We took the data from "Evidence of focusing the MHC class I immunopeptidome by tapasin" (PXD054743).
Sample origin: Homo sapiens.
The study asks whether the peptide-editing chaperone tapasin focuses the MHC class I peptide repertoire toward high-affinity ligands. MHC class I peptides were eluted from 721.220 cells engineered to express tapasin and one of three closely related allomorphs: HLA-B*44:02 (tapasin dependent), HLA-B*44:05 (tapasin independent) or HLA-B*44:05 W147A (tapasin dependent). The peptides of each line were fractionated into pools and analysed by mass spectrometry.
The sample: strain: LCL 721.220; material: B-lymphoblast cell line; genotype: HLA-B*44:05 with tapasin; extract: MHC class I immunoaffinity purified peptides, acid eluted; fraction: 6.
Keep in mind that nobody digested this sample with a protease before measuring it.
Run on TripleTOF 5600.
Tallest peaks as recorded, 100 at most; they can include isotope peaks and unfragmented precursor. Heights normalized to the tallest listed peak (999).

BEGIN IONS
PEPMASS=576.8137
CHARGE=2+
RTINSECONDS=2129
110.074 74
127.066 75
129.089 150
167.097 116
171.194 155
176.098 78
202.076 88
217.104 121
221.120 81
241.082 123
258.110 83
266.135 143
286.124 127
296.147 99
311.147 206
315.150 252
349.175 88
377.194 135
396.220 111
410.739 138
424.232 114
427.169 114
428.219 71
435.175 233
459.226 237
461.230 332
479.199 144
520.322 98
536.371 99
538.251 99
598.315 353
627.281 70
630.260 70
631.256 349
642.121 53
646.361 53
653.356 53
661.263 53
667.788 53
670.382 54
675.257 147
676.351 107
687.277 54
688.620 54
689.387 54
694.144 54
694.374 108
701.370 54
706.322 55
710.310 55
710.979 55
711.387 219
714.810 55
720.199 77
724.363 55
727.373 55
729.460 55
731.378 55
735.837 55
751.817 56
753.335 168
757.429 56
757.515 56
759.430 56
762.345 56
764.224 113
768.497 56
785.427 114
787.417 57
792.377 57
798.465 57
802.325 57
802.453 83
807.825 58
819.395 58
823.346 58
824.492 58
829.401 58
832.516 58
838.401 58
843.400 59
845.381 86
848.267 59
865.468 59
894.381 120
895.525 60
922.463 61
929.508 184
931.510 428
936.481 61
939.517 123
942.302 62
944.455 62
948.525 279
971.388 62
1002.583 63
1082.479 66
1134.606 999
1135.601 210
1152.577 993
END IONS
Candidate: QEALLKHQW
How sure: 0.99
Mods: none | Monoisotopic mass: 1151.6087 Da | Error: +3.6 ppm | Bond coverage: 6 of 8 | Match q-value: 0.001 | Order not shown by the fragments: Q1-E2, K6-H7
Peak annotations:
mz,ion
110.074,imm. H
241.082,b2-NH3+
258.110,b2+
410.739,b7++
598.315,y4+
694.374,y5-NH3+
711.387,y5+
802.453,b7-H2O+
824.492,y6+
895.525,y7+
931.510,b8-NH3+
948.525,b8+